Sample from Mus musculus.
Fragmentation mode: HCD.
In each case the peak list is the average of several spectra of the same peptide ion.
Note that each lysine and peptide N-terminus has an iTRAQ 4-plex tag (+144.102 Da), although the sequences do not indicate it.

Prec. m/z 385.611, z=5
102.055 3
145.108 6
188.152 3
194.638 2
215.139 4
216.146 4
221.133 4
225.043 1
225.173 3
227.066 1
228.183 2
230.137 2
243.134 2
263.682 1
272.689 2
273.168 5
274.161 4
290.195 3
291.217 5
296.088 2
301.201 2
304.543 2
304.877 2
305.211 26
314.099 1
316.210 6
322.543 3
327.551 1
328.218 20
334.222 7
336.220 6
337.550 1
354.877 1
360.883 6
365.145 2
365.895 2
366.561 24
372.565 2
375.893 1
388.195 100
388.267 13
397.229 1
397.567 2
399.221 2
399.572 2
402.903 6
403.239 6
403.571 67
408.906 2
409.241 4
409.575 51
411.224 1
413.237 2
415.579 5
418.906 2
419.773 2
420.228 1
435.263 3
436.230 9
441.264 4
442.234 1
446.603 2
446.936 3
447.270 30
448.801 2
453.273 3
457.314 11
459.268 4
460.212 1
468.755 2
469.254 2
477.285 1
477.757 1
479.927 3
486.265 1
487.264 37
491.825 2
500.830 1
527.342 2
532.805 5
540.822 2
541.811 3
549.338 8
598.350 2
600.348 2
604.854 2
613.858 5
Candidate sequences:
#1 AGDVLEDS(+79.97)PKRPK (confident, 99%)
Elemental formula: C72[13C]9H139N21[15N]3O27P; Calculated mass: 1923.0192 Da; Share of listed intensity explained: 43%; Cleavages seen: 10 of 12; Source protein: Hepatoma-derived growth factor (Hdgf, P51859); Location: 158-170; Taxon: Mus musculus; Residues the ladder does not order: D7-S8, P9-K10
Fragment matches: 102.055 imm. E | 145.108 intact tag | 188.152 a1 | 194.638 y2^2+ | 215.139 int. LE-CO | 216.146 b1 | 243.134 int. LE | 272.689 y3^2+ | 273.168 b2 | 291.217 y1 | 305.211 y5^3+ | 388.195 b3 | 388.267 y2 | 399.221 y7^3+ | 442.234 y8^3+ | 448.801 y5-NH3^2+ | 457.314 y5^2+ | 459.268 a4 | 469.254 b4-H2O | 479.927 y9^3+ | 487.264 b4 | 491.825 y6-H3PO4^2+ | 527.342 y3-NH3 | 549.338 y7-H3PO4^2+ | 600.348 b5 | 613.858 y8-H3PO4^2+